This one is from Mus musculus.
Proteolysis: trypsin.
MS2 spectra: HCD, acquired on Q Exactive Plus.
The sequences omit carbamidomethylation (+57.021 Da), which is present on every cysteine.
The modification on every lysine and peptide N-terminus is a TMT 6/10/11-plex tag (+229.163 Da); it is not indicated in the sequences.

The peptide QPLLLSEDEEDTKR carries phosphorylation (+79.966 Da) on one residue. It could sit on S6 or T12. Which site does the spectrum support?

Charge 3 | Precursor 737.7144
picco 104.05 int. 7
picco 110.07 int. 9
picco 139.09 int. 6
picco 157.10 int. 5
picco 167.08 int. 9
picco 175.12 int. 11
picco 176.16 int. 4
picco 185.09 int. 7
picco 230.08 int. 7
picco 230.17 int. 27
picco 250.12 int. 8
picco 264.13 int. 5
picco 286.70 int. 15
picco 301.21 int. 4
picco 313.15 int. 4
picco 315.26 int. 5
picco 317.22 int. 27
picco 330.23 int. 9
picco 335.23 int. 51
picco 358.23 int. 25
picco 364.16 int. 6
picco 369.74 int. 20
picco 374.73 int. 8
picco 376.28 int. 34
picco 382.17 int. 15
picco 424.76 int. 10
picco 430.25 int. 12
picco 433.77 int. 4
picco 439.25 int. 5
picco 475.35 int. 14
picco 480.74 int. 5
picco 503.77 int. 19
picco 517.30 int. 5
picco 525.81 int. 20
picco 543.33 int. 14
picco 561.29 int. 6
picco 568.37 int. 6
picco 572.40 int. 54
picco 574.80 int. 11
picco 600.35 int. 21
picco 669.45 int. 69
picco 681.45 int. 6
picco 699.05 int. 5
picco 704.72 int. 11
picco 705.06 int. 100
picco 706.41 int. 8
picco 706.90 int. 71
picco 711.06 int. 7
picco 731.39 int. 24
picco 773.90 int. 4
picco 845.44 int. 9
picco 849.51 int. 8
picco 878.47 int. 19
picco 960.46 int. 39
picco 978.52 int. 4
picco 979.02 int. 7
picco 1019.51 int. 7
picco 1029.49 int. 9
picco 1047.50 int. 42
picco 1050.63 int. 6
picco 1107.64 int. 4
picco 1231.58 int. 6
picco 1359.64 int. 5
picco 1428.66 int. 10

The modification lies on S6, hence QPLLLS(ph)EDEEDTKR. y(3)++ at 317.22, y(4)++ at 374.73 and y(6)++ at 503.77 will fit S6 but will not fit T12.

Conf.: 99%
Peak identities: {"705.06": "prec-H3PO4+++", "230.17": "intact tag", "317.22": "y(3)++", "358.23": "b(1)+", "878.47": "y(13)-H3PO4++", "503.77": "y(6)++", "430.25": "y(5)-H2O++", "175.12": "y(1)+", "330.23": "a(1)+", "374.73": "y(4)++", "561.29": "y(7)++", "681.45": "b(4)+", "568.37": "b(3)+", "439.25": "y(5)++"}